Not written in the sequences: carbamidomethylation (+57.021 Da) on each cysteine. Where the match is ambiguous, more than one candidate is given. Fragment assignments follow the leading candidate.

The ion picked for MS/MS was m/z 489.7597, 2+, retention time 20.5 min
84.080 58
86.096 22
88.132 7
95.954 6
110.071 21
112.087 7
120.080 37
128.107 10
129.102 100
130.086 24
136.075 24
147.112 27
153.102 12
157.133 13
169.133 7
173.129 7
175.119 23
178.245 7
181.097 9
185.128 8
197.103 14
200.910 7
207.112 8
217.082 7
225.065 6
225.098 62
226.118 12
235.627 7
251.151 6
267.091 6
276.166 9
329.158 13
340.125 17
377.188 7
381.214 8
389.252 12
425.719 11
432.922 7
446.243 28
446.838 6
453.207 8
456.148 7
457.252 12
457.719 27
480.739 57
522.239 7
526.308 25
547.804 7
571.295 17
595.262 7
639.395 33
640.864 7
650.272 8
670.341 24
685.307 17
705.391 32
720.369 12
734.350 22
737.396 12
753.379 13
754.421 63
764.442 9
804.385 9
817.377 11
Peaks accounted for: {"175.119": "y1 +R", "276.166": "y2 +T", "389.252": "y3 +L", "526.308": "y4 +H", "639.395": "y5 +L", "754.421": "y6 +D", "446.243": "y7²⁺ +H", "225.098": "b2 +SH", "340.125": "b3 +D", "453.207": "b4 +L", "737.396": "y6-NH3", "197.103": "a2", "86.096": "immonium L/I", "110.071": "immonium H", "112.087": "immonium R-NH3"}
Candidate sequences:
1. SHDLHLTR | 99%
Mass error: +0.6 ppm
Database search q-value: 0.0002
Protein: Elongation factor G (fusA, A0A0S3UJJ2)
Taxon: Prevotella intermedia

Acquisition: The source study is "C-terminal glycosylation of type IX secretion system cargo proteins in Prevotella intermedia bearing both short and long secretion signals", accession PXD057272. Sampled organism(s): Prevotella intermedia ATCC 25611 = DSM 20706. Conditions of this sample: strain: ATCC 25611; medium: brain-heart infusion and tryptic soy broth with hemin, vitamin K and cysteine; time: 24 h growth. The enzyme used for digestion was trypsin. Instrument = Orbitrap Fusion Lumos.